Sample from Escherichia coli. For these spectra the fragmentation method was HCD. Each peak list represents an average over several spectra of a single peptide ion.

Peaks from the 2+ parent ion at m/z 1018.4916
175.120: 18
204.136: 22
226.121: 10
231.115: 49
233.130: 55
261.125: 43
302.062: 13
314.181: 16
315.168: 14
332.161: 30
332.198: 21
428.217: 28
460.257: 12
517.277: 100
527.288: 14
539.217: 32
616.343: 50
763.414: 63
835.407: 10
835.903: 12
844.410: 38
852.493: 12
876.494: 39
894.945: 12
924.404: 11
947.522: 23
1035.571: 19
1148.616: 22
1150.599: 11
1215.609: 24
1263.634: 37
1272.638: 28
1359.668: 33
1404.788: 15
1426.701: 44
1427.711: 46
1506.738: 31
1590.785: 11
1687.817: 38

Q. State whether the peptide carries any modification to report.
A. None.

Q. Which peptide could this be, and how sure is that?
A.
  FTTPYYDNSALFVGQQGK (confidence 99%)

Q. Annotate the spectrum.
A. y2 = 204.136, b2-H2O = 231.115, internal-PY-CO = 233.130, internal-PY = 261.125, y3-H2O = 314.181, y3-NH3 = 315.168, b3-H2O = 332.161, y3 = 332.198, y4 = 460.257, y5 = 517.277, internal-PYYD = 539.217, y6 = 616.343, y7 = 763.414, y15-NH3++ = 835.407, y15-NH3++ isotope = 835.903, y8 = 876.494, y9 = 947.522, y11 = 1148.616, y12 = 1263.634, y13 = 1426.701, y13 isotope = 1427.711

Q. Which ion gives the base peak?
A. The peak at m/z 517.277 is y5: the last 5 residues (GQQGK), charge 1+.

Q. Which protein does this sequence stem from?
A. Putative ABC transporter arginine-binding protein 2 (artI, P30859), residues 100 to 117.